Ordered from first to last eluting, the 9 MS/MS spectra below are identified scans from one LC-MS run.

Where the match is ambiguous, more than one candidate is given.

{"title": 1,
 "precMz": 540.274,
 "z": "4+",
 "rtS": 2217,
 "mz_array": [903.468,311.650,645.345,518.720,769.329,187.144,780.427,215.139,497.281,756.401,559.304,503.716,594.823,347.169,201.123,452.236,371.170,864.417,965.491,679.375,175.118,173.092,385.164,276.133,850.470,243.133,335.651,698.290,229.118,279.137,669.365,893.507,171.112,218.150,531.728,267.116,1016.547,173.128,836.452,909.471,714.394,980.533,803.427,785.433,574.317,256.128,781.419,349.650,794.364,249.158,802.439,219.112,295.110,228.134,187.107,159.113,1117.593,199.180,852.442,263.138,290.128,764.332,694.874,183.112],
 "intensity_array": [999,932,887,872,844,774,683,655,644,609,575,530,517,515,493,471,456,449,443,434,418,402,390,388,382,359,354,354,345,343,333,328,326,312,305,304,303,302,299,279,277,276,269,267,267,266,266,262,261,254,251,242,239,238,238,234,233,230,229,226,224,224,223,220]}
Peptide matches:
* HKDDMAAVTATIFSHSQVAK as its M+1 isotope (high)
Modified residues: none
Calculated mass: 2156.0684 Da
Explained intensity: 31%
Peak assignments: 218.150 [y2+] | 159.113 [y3++] | 669.365 [y6+] | 756.401 [y7+] | 903.468 [y8+] | 452.236 [y8++] | 1016.547 [y9+] | 1117.593 [y10+] | 559.304 [y10++] | 594.823 [y11++] | 645.345 [y12++] | 694.874 [y13++] | 698.290 [b6+] | 349.650 [b6++] | 769.329 [b7+] | 385.164 [b7++] | 201.123 [y2-NH3+]

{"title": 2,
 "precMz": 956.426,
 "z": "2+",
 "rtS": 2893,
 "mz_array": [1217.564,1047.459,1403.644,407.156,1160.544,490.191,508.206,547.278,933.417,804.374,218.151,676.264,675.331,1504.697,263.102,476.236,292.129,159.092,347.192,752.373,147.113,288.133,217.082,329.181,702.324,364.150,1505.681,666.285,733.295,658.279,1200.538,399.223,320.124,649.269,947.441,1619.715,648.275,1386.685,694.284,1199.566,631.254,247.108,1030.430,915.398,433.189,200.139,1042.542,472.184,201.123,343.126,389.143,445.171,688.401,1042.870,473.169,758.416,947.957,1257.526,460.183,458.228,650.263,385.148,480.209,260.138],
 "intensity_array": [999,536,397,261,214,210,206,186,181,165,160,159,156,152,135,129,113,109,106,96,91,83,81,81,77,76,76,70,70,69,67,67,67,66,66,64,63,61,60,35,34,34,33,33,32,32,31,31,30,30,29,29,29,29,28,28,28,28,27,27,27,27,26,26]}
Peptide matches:
* SGFDTWGLNEEQAEEAK as its M+1 isotope (high)
Modified residues: none
Calculated mass: 1909.8330 Da
Explained intensity: 82%
Peak assignments: 147.113 [y1+] | 218.151 [y2+] | 347.192 [y3+] | 476.236 [y4+] | 547.278 [y5+] | 675.331 [y6+] | 804.374 [y7+] | 933.417 [y8+] | 1047.459 [y9+] | 1160.544 [y10+] | 1217.564 [y11+] | 1403.644 [y12+] | 702.324 [y12++] | 1504.697 [y13+] | 1619.715 [y14+] | 292.129 [b3+] | 407.156 [b4+] | 508.206 [b5+] | 694.284 [b6+] | 200.139 [y2-H2O+] | 201.123 [y2-NH3+] | 329.181 [y3-H2O+] | 458.228 [y4-H2O+] | 915.398 [y8-H2O+] | 1030.430 [y9-NH3+] | 1200.538 [y11-NH3+] | 389.143 [b4-H2O+] | 490.191 [b5-H2O+] | 733.295 [b7-H2O+] | 480.209 [a5+] | 666.285 [a6+] | 217.082 [int. DT] | 260.138 [int. TW-CO] | 263.102 [int. FD] | 288.133 [int. TW] | 320.124 [int. GFD] | 364.150 [int. FDT] | 460.183 [int. DTWG] | 159.092 [imm(W)]

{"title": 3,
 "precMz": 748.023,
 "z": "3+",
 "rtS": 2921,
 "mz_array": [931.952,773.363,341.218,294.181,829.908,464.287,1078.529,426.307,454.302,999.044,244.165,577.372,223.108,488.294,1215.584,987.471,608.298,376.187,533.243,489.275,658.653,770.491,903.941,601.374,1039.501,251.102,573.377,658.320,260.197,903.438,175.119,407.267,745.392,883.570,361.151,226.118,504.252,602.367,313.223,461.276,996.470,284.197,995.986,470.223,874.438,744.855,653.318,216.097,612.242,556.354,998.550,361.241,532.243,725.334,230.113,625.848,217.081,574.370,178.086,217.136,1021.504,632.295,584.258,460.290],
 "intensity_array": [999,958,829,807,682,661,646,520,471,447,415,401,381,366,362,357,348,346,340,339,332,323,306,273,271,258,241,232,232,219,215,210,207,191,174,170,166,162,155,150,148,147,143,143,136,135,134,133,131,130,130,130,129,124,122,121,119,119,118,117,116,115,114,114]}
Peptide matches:
* YSQGFIGC[Carbamidomethyl]IHGFELQNSQR as its M+1 isotope (high)
Modified residues: carbamidomethylation on C8
Calculated mass: 2240.0433 Da
Explained intensity: 39%
Peak assignments: 175.119 [y1+] | 504.252 [y4+] | 745.392 [y6+] | 874.438 [y7+] | 1021.504 [y8+] | 1078.529 [y9+] | 1215.584 [y10+] | 608.298 [y10++] | 744.855 [y12++] | 773.363 [y13++] | 829.908 [y14++] | 903.438 [y15++] | 931.952 [y16++] | 995.986 [y17++] | 1039.501 [y18++] | 251.102 [b2+] | 987.471 [y17-NH3++] | 361.151 [b3-H2O+] | 223.108 [a2+] | 903.941 [y15++ isotope]

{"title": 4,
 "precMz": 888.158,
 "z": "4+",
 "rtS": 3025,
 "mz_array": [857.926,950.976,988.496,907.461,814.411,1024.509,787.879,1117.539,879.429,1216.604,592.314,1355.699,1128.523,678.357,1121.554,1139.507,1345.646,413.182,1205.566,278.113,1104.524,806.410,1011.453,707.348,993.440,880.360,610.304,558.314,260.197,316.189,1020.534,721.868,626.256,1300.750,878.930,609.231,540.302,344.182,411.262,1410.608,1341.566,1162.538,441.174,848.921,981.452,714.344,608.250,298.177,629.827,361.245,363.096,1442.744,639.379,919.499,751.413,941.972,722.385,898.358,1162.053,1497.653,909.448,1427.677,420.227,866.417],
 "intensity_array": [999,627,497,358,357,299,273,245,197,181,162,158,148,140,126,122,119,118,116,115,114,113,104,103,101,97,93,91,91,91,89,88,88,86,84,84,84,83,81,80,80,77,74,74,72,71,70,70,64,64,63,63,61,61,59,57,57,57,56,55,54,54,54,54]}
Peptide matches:
* GYGYGQGGGTLQSDC[Carbamidomethyl]FSVSGQSPHTTLVDTAC[Carbamidomethyl]IK as its M+1 isotope (high)
Modified residues: carbamidomethylation on C15 and carbamidomethylation on C32
Calculated mass: 3547.5984 Da
Explained intensity: 64%
Peak assignments: 260.197 [y2+] | 420.227 [y3+] | 592.314 [y5+] | 707.348 [y6+] | 806.410 [y7+] | 919.499 [y8+] | 1020.534 [y9+] | 629.827 [y11++] | 1355.699 [y12+] | 678.357 [y12++] | 1442.744 [y13+] | 721.868 [y13++] | 814.411 [y15++] | 857.926 [y16++] | 907.461 [y17++] | 950.976 [y18++] | 1024.509 [y19++] | 1104.524 [y20++] | 1162.053 [y21++] | 1205.566 [y22++] | 278.113 [b3+] | 441.174 [b4+] | 626.256 [b6+] | 898.358 [b10+] | 1011.453 [b11+] | 1139.507 [b12+] | 1341.566 [b14+] | 848.921 [y16-H2O++] | 941.972 [y18-H2O++] | 608.250 [b6-H2O+] | 609.231 [b6-NH3+] | 880.360 [b10-H2O+] | 993.440 [b11-H2O+] | 413.182 [a4+] | 298.177 [int. TTL-H2O] | 316.189 [int. TTL] | 363.096 [int. SDC[Carbamidomethyl]]

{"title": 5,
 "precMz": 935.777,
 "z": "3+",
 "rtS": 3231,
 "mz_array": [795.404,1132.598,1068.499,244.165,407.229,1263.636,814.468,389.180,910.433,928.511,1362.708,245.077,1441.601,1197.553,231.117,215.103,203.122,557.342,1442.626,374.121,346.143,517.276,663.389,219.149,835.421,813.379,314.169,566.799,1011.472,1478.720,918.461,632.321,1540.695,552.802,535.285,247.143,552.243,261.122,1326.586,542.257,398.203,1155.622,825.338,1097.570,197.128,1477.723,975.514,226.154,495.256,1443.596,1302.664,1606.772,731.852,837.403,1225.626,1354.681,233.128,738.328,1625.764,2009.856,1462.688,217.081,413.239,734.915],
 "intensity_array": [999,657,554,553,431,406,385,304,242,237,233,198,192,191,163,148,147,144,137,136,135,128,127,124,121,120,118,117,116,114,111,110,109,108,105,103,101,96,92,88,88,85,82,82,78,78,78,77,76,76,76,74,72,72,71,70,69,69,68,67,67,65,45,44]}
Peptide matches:
* VDVVIHGDTPVMVDEEGTDPYQYPK as its M+2 isotope (high)
Modified residues: none
Calculated mass: 2802.3058 Da
Explained intensity: 75%
Peak assignments: 244.165 [y2+] | 407.229 [y3+] | 535.285 [y4+] | 795.404 [y6+] | 398.203 [y6++] | 910.433 [y7+] | 1011.472 [y8+] | 1068.499 [y9+] | 1197.553 [y10+] | 1326.586 [y11+] | 1441.601 [y12+] | 1540.695 [y13+] | 215.103 [b2+] | 314.169 [b3+] | 413.239 [b4+] | 663.389 [b6+] | 835.421 [b8+] | 517.276 [b10++] | 1132.598 [b11+] | 566.799 [b11++] | 1263.636 [b12+] | 632.321 [b12++] | 1362.708 [b13+] | 1477.723 [b14+] | 1606.772 [b15+] | 226.154 [y2-H2O+] | 918.461 [b9-H2O+] | 197.128 [int. PV] | 203.122 [int. VM-CO] | 217.081 [int. DT] | 231.117 [int. VM] | 233.128 [int. PY-CO] | 245.077 [int. DE] | 261.122 [int. PY] | 346.143 [int. MVD] | 374.121 [int. DEE] | 389.180 [int. PYQ] | 552.243 [int. PYQY] | 1478.720 [b14+ isotope]

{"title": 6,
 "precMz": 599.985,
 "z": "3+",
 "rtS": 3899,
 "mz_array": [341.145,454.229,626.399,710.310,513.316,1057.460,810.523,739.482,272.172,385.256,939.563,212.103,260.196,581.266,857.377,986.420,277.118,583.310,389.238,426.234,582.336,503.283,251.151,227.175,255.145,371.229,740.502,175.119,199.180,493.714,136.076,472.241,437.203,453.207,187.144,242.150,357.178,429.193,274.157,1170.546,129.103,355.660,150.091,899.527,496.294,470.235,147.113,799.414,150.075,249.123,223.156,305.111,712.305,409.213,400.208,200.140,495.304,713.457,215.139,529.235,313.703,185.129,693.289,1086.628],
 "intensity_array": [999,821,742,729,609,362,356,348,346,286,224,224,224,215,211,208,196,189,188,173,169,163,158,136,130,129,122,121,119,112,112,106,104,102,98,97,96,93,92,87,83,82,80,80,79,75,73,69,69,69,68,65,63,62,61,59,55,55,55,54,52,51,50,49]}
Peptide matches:
* HLSDQEFEALLQLPR as its M+2 isotope (high)
Modified residues: none
Calculated mass: 1794.9264 Da
Explained intensity: 56%
Peak assignments: 175.119 [y1+] | 272.172 [y2+] | 385.256 [y3+] | 513.316 [y4+] | 626.399 [y5+] | 313.703 [y5++] | 739.482 [y6+] | 810.523 [y7+] | 939.563 [y8+] | 1086.628 [y9+] | 251.151 [b2+] | 453.207 [b4+] | 581.266 [b5+] | 710.310 [b6+] | 355.660 [b6++] | 857.377 [b7+] | 429.193 [b7++] | 986.420 [b8+] | 493.714 [b8++] | 1057.460 [b9+] | 529.235 [b9++] | 1170.546 [b10+] | 255.145 [y2-NH3+] | 495.304 [y4-H2O+] | 693.289 [b6-NH3+] | 223.156 [a2+] | 185.129 [int. AL] | 199.180 [int. LL-CO] | 227.175 [int. LL] | 242.150 [int. LQ] | 249.123 [int. EF-CO] | 277.118 [int. EF]

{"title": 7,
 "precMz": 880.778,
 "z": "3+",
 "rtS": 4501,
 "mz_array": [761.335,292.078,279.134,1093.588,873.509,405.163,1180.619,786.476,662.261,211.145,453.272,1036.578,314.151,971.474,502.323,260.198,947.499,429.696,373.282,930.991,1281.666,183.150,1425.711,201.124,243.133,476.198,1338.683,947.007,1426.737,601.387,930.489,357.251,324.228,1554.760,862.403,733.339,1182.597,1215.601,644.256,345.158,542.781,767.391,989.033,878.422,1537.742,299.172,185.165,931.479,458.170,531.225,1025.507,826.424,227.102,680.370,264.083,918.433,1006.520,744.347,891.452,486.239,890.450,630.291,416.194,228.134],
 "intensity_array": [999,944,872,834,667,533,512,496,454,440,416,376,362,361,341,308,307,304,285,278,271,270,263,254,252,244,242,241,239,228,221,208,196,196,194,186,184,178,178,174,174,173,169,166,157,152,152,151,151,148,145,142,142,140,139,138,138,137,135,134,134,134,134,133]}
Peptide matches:
* MC[Carbamidomethyl]LAADVPLIESGTSGYSGQVELIK as its M+2 isotope (high)
Modified residues: carbamidomethylation on C2
Calculated mass: 2637.3030 Da
Explained intensity: 66%
Peak assignments: 260.198 [y2+] | 373.282 [y3+] | 502.323 [y4+] | 601.387 [y5+] | 786.476 [y7+] | 873.509 [y8+] | 1036.578 [y9+] | 1093.588 [y10+] | 1180.619 [y11+] | 1281.666 [y12+] | 1338.683 [y13+] | 1425.711 [y14+] | 1554.760 [y15+] | 989.033 [y19++] | 292.078 [b2+] | 405.163 [b3+] | 476.198 [b4+] | 662.261 [b6+] | 761.335 [b7+] | 971.474 [b9+] | 1537.742 [y15-NH3+] | 930.489 [y18-H2O++] | 930.991 [y18-NH3++] | 644.256 [b6-H2O+] | 264.083 [a2+] | 733.339 [a7+] | 183.150 [int. PL-CO] | 211.145 [int. PL] | 228.134 [int. QV] | 243.133 [int. IE] | 324.228 [int. PLI] | 345.158 [int. C[Carbamidomethyl]LA] | 416.194 [int. C[Carbamidomethyl]LAA] | 453.272 [int. PLIE]

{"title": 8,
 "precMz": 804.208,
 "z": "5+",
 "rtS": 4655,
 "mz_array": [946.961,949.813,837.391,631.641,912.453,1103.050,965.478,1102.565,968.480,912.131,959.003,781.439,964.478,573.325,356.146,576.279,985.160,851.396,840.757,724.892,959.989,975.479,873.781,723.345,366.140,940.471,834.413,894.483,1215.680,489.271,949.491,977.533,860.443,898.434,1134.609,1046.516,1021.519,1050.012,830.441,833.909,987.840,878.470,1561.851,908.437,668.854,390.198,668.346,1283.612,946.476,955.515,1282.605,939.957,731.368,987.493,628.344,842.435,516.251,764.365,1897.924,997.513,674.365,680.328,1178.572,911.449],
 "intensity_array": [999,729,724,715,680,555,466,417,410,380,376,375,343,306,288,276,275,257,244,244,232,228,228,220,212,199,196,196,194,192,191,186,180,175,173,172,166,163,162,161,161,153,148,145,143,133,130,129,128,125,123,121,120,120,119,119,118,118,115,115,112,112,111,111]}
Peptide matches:
* GLESLHQIVDKDILPEEYGGTDGKLEDLINFWNEK as its M+2 isotope (fairly high)
Modified residues: none
Calculated mass: 4013.9898 Da
Explained intensity: 31%
Peak assignments: 390.198 [y3+] | 576.279 [y4+] | 723.345 [y5+] | 837.391 [y6+] | 1178.572 [y9+] | 911.449 [y15++] | 939.957 [y16++] | 968.480 [y17++] | 1050.012 [y18++] | 1046.516 [y27+++] | 878.470 [b8+] | 977.533 [b9+] | 489.271 [b9++] | 668.346 [b12++] | 724.892 [b13++] | 1561.851 [b14+] | 781.439 [b14++] | 894.483 [b16++] | 959.003 [b17++] | 946.476 [b26+++] | 356.146 [int. PEE] | 668.854 [b12++ isotope]

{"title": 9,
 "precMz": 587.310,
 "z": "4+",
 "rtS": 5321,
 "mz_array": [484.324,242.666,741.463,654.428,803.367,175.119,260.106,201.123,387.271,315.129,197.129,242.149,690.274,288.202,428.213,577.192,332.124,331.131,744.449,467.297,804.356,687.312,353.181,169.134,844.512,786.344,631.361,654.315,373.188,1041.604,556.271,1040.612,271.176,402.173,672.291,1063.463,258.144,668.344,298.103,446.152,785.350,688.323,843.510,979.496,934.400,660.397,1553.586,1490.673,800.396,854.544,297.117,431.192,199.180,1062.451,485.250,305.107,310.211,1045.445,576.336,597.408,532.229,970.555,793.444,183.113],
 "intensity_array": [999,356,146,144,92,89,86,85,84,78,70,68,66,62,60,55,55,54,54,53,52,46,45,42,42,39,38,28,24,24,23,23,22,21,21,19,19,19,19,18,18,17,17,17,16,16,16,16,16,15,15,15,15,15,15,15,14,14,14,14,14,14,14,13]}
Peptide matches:
* MSENDLLMQLQADISGIPVIR as its M+3 isotope (high)
Modified residues: none
Calculated mass: 2342.1974 Da
Explained intensity: 77%
Peak assignments: 175.119 [y1+] | 288.202 [y2+] | 387.271 [y3+] | 484.324 [y4+] | 242.666 [y4++] | 597.408 [y5+] | 654.428 [y6+] | 741.463 [y7+] | 854.544 [y8+] | 1040.612 [y10+] | 577.192 [b5+] | 690.274 [b6+] | 803.367 [b7+] | 934.400 [b8+] | 1062.451 [b9+] | 271.176 [y2-NH3+] | 467.297 [y4-NH3+] | 785.350 [b7-H2O+] | 169.134 [int. PV-CO] | 183.113 [int. IS-H2O] | 197.129 [int. PV] | 201.123 [int. IS] | 242.149 [int. QL] | 258.144 [int. ISG] | 260.106 [int. MQ] | 310.211 [int. IPV] | 315.129 [int. QAD] | 373.188 [int. LMQ] | 428.213 [int. LQAD] | 446.152 [int. SEND] | 1063.463 [b9+ isotope]

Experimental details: Sample from Psylliodes chrysocephalus. Conditions of this sample: material: whole body, adult females (pool of 4). enzyme=trypsin. Acquisition: HCD on Q Exactive.